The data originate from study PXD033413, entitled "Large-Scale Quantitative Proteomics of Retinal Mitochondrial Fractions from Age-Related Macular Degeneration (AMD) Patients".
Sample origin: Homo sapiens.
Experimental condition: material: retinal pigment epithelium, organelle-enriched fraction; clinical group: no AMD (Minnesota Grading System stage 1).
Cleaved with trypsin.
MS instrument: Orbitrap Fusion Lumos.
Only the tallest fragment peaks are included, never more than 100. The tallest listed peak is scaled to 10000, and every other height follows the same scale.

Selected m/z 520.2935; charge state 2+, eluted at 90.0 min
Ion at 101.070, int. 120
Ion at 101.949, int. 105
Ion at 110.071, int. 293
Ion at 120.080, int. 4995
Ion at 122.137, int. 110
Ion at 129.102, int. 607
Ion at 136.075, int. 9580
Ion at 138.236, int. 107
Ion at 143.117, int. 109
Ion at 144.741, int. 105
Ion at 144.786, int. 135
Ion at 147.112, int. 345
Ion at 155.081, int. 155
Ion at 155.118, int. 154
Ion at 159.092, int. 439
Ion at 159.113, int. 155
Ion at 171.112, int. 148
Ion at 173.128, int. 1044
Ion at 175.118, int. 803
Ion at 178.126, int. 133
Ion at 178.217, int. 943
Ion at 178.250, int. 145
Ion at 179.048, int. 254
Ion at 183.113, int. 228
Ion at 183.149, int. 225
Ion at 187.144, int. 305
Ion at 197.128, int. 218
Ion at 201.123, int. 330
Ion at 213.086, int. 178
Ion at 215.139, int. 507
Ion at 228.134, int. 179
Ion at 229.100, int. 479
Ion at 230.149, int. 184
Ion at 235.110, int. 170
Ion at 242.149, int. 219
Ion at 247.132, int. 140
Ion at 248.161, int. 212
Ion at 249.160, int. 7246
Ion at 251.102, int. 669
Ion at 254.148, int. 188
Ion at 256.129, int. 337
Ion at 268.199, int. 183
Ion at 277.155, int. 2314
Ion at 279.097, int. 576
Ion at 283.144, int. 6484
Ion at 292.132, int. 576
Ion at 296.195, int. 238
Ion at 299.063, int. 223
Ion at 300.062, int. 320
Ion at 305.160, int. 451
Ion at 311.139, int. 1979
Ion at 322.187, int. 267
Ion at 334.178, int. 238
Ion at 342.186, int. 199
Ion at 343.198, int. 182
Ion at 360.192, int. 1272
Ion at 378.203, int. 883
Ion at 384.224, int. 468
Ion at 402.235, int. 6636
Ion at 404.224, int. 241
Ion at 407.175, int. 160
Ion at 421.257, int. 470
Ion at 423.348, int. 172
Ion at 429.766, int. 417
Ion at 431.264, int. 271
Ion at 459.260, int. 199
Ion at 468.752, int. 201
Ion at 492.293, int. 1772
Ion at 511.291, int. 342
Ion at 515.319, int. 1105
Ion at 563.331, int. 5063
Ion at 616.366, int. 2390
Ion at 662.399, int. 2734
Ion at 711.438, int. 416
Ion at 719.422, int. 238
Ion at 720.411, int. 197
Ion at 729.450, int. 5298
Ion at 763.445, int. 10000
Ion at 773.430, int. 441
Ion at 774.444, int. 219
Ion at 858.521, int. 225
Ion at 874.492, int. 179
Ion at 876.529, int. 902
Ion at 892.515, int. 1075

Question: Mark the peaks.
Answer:
120.080: immonium F
129.102: y1-H2O
136.075: immonium Y
147.112: y1
155.081: internal-PG
187.144: internal-LT-CO
197.128: internal-LT-H2O
215.139: internal-LT
230.149: y2-H2O
248.161: y2
249.160: y5-H2O++
256.129: internal-PGT
283.144: a2
311.139: b2
384.224: y4-H2O
402.235: y4
511.291: p-H2O++
515.319: y5
616.366: y6
711.438: y7-H2O
729.450: y7
892.515: y8

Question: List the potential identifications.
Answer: FYLTLPGTK
Reliability: 99%
Competing matches: none found
Probably mixed in: YLTVAAVFR, charge 2, m/z 520.30; its peaks: y1 175.118, b2 277.155, y2 322.187, b3 378.203, y3 421.257, y4 492.293, y5 563.331, y6 662.399, y7 763.445, y8 876.529